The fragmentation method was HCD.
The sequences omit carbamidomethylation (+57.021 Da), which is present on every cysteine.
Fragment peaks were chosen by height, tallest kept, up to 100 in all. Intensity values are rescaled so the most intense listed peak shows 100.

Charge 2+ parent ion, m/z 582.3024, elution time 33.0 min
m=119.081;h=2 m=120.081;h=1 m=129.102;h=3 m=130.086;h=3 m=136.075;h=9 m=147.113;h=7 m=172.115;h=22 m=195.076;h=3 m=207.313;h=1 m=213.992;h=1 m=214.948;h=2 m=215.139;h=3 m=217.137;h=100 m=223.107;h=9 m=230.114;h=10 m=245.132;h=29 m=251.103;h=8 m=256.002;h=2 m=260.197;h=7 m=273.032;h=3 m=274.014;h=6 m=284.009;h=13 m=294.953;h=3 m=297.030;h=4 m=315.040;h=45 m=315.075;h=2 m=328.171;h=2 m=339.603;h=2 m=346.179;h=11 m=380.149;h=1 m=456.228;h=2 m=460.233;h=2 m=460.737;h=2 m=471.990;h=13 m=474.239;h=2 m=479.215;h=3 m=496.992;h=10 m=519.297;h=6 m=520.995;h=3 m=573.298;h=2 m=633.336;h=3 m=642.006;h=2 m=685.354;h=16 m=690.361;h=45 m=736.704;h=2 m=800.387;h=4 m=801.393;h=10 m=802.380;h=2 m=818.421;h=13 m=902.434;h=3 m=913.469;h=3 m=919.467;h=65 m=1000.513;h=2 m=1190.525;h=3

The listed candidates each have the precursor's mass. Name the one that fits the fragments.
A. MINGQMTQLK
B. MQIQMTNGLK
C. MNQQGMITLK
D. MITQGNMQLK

Answer: D
Matched b and y ions stand at 5 for A, 2 for B, 2 for C and 11 for D.

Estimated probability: 0.90
Fragment ions:
| m/z | ion |
|---|---|
| 129.102 | y1-H2O |
| 130.086 | y1-NH3 |
| 147.113 | y1 |
| 215.139 | internal-IT |
| 217.137 | a2 |
| 230.114 | internal-TQ |
| 245.132 | b2 |
| 260.197 | y2 |
| 328.171 | b3-H2O |
| 346.179 | b3 |
| 456.228 | b4-H2O |
| 460.233 | y8²⁺ |
| 460.737 | y8²⁺ iso1 |
| 474.239 | b4 |
| 519.297 | y4 |
| 573.298 | prec-H2O²⁺ |
| 633.336 | y5 |
| 690.361 | y6 |
| 801.393 | y7-NH3 |
| 818.421 | y7 |
| 902.434 | y8-NH3 |
| 919.467 | y8 |